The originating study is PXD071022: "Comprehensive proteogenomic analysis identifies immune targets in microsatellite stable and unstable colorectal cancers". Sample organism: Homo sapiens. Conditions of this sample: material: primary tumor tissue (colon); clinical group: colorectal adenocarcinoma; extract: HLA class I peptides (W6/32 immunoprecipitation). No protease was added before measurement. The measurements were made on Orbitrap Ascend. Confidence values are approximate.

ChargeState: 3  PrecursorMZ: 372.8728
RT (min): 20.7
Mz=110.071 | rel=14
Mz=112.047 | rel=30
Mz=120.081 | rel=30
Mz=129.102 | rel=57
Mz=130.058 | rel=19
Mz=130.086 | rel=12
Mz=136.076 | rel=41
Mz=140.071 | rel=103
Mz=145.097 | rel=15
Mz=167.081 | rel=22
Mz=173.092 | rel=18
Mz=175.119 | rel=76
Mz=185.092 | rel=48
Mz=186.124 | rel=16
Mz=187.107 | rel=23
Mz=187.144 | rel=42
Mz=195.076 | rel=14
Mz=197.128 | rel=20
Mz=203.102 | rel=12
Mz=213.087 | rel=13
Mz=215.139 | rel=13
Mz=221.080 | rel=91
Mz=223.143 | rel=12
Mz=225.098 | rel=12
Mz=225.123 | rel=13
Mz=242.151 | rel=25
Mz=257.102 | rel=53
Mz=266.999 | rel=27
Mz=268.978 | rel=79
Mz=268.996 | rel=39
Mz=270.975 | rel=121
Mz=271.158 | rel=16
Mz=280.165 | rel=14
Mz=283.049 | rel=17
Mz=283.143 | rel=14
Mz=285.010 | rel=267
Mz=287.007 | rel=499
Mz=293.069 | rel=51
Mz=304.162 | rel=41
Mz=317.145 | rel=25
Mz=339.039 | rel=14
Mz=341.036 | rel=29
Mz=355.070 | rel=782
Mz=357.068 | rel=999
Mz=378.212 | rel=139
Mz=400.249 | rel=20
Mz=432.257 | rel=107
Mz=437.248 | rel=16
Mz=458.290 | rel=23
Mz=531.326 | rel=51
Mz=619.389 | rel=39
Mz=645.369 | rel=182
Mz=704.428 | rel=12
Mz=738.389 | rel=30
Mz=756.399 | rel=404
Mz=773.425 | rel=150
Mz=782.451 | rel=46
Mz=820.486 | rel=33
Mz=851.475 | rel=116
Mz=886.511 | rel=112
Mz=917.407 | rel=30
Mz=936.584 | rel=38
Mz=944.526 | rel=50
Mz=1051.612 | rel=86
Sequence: ETLQNVKER [very strong, 99%]
Molecular formula: C46H81N15O17; Calculated mass: 1115.5935 Da; Precursor mass error: +2.8 ppm; Share of listed intensity explained: 23%; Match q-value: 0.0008; From protein: Vacuolar protein sorting-associated protein 26C (VPS26C, O14972); Protein positions: 162-170; Neutral mass: 1115.597 Da; Order taken from the database: E1-T2
Annotated peaks:
y1 175.119
y2 304.162
y3 432.257
y4 531.326
y5 645.369
y6 773.425
y7 886.511
y6-NH3 756.399
y6-H2O(2+) 378.212
b2-H2O 213.087
a2 203.102